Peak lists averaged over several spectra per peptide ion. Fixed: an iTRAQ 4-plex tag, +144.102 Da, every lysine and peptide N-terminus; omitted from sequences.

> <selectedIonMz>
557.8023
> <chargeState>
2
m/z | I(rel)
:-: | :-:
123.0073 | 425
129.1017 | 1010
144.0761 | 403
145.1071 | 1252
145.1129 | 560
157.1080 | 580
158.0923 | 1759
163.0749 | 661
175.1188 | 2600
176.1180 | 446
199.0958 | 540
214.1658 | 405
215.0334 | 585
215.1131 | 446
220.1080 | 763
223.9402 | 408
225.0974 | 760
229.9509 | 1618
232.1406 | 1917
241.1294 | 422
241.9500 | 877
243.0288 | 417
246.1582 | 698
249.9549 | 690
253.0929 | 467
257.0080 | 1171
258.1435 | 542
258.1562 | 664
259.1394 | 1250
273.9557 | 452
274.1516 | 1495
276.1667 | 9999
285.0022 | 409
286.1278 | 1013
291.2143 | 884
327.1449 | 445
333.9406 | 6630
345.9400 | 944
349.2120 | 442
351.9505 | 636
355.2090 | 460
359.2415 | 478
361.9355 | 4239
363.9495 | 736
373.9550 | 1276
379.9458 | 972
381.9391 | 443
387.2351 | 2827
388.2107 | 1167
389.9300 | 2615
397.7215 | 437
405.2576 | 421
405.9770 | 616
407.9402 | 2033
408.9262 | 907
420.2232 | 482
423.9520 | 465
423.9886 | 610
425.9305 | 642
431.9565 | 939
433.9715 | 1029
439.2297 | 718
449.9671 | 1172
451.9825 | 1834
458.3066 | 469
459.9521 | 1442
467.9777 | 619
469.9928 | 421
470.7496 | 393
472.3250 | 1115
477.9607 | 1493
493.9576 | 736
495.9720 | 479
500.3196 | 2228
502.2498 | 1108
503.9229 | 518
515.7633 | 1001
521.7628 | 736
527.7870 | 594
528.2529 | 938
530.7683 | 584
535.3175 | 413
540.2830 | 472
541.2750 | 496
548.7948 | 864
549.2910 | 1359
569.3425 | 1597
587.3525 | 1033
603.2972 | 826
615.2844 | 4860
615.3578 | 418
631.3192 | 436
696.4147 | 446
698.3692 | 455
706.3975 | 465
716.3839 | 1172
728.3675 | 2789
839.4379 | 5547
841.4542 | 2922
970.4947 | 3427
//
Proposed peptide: EIISHDTR
Match confidence: very strong
Mods: only the fixed ones; Chemical formula: C44[13C]3H79N14[15N]O16; Calculated monoisotopic mass: 1113.5900 Da; Bonds covered: 6 of 7; Order not fixed by the main ion series: H5-D6
Peaks accounted for: cleaved tag at 145.1071 | y1-H2O at 157.1080 | y1-NH3 at 158.0923 | y1 at 175.1188 | SH internal at 225.0974 | a1 at 246.1582 | HD internal at 253.0929 | y2-H2O at 258.1562 | y2-NH3 at 259.1394 | b1 at 274.1516 | y2 at 276.1667 | a2 at 359.2415 | b2 at 387.2351 | b6²⁺ at 420.2232 | b7²⁺ at 470.7496 | a3 at 472.3250 | b3 at 500.3196 | y4 at 528.2529 | parent-H2O²⁺ at 548.7948 | parent-NH3²⁺ at 549.2910 | b4-H2O at 569.3425 | b4 at 587.3525 | y5 at 615.2844 | b5-H2O at 706.3975 | y6 at 728.3675 | b6 at 839.4379 | y7 at 841.4542

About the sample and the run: The analysed material came from Plasmodium falciparum. Fragmentation: HCD.